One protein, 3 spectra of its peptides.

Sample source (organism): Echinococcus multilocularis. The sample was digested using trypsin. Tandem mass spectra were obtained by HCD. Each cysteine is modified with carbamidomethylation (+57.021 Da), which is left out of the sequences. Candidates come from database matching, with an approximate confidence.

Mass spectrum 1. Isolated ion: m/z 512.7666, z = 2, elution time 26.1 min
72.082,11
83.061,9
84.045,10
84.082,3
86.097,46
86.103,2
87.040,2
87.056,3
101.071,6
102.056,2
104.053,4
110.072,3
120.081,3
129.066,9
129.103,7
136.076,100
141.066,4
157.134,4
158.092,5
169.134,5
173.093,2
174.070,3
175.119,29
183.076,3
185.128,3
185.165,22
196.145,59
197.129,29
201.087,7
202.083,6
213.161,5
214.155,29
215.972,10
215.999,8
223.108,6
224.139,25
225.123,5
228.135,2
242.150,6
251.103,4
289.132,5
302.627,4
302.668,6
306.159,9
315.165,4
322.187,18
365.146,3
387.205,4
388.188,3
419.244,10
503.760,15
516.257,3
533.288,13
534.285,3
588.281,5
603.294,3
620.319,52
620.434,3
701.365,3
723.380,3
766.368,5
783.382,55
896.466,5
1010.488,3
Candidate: QLYSNLMR, 99%
Ions assigned:
| m/z | ion |
|---|---|
| 84.045 | Imm-Q-17 |
| 86.097 | Imm-L/I |
| 87.056 | Imm-N |
| 101.071 | a1 |
| 104.053 | Imm-M |
| 136.076 | Imm-Y |
| 158.092 | y1-17 |
| 175.119 | y1 |
| 202.083 | SN internal |
| 214.155 | a2 |
| 223.108 | YS-28 internal |
| 224.139 | b2-18 |
| 225.123 | b2-17 |
| 228.135 | NL internal |
| 242.150 | b2 |
| 251.103 | YS internal |
| 289.132 | y2-17 |
| 306.159 | y2 |
| 315.165 | SNL internal |
| 365.146 | YSN internal |
| 387.205 | b3-18 |
| 388.188 | b3-17 |
| 419.244 | y3 |
| 503.760 | precursor-18^2+ |
| 516.257 | y4-17 |
| 533.288 | y4 |
| 588.281 | b5-18 |
| 603.294 | y5-17 |
| 620.319 | y5 |
| 701.365 | b6-18 |
| 783.382 | y6 |
| 896.466 | y7 |

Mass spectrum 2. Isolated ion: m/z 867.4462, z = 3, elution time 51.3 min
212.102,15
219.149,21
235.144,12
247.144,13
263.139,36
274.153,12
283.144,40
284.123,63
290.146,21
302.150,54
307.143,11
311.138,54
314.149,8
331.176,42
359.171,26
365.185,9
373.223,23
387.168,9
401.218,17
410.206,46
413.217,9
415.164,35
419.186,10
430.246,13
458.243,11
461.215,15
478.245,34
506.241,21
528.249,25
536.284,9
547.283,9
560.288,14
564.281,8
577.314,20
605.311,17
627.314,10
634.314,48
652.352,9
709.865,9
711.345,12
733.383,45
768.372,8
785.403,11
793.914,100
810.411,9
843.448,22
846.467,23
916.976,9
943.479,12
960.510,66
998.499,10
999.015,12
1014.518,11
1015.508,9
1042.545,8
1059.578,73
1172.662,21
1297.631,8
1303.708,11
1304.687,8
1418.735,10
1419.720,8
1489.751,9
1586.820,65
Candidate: FGPGFVYFVPADMIVNLVSKEDR, 99%
Ions assigned:
| m/z | ion |
|---|---|
| 212.102 | GPG internal |
| 219.149 | FV-28 internal |
| 235.144 | VY-28 internal |
| 247.144 | FV internal |
| 263.139 | VY internal |
| 274.153 | a3 |
| 283.144 | YF-28 internal |
| 284.123 | PAD internal |
| 290.146 | y2 |
| 302.150 | b3 |
| 311.138 | YF internal |
| 331.176 | a4 |
| 359.171 | b4 |
| 401.218 | PGFV internal |
| 410.206 | FVY internal |
| 415.164 | PADM internal |
| 419.186 | y3 |
| 458.243 | MIVN internal |
| 478.245 | a5 |
| 506.241 | b5 |
| 528.249 | PADMI internal |
| 547.283 | y4 |
| 564.281 | PGFVY internal |
| 577.314 | a6 |
| 605.311 | b6 |
| 627.314 | PADMIV internal |
| 634.314 | y5 |
| 652.352 | y11^2+ |
| 709.865 | y12^2+ |
| 711.345 | PGFVYF internal |
| 733.383 | y6 |
| 768.372 | b7 |
| 785.403 | y14-17^2+ |
| 793.914 | y14^2+ |
| 843.448 | y15^2+ |
| 846.467 | y7 |
| 916.976 | y16^2+ |
| 943.479 | y8-17 |
| 960.510 | y8 |
| 1042.545 | y9-17 |
| 1059.578 | y9 |
| 1172.662 | y10 |
| 1297.631 | b12 |
| 1303.708 | y11 |
| 1418.735 | y12 |
| 1586.820 | y14 |

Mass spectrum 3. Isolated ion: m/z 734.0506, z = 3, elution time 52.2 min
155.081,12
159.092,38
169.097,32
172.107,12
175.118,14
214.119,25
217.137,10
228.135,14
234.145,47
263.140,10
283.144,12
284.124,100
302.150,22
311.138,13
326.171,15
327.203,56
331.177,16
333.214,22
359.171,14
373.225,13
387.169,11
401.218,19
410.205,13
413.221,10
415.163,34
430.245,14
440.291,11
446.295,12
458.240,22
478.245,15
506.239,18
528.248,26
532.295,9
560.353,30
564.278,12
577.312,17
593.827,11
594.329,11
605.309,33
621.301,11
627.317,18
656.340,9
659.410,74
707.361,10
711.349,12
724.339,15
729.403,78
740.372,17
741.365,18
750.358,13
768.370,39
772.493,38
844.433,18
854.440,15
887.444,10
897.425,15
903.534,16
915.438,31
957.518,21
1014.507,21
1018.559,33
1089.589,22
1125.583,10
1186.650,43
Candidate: FGPGFVYFVPADMIVNLVSK, 90%
Ions assigned:
| m/z | ion |
|---|---|
| 234.145 | y2 |
| 284.124 | PAD internal |
| 302.150 | b3 |
| 327.203 | IVN internal |
| 331.177 | a4 |
| 333.214 | y3 |
| 359.171 | b4 |
| 401.218 | PGFV internal |
| 410.205 | FVY internal |
| 415.163 | PADM internal |
| 446.295 | y4 |
| 458.240 | MIVN internal |
| 478.245 | a5 |
| 506.239 | b5 |
| 528.248 | PADMI internal |
| 564.278 | PGFVY internal |
| 577.312 | a6 |
| 593.827 | y11^2+ |
| 594.329 | y11^2+ 13C |
| 605.309 | b6 |
| 627.317 | PADMIV internal |
| 659.410 | y6 |
| 711.349 | PGFVYF internal |
| 740.372 | a7 |
| 750.358 | b7-18 |
| 768.370 | b7 |
| 772.493 | y7 |
| 887.444 | a8 |
| 897.425 | b8-18 |
| 903.534 | y8 |
| 915.438 | b8 |
| 1014.507 | b9 |
| 1018.559 | y9 |
| 1089.589 | y10 |
| 1186.650 | y11 |

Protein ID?
Probable mannose-6-phosphate isomerase (PMIH, Q9GP38).

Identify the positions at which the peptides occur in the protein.
QLYSNLMR (184-191), FGPGFVYFVPADMIVNLVSK (397-416), FGPGFVYFVPADMIVNLVSKEDR (397-419).

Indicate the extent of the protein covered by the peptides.
31/433 residues (7%).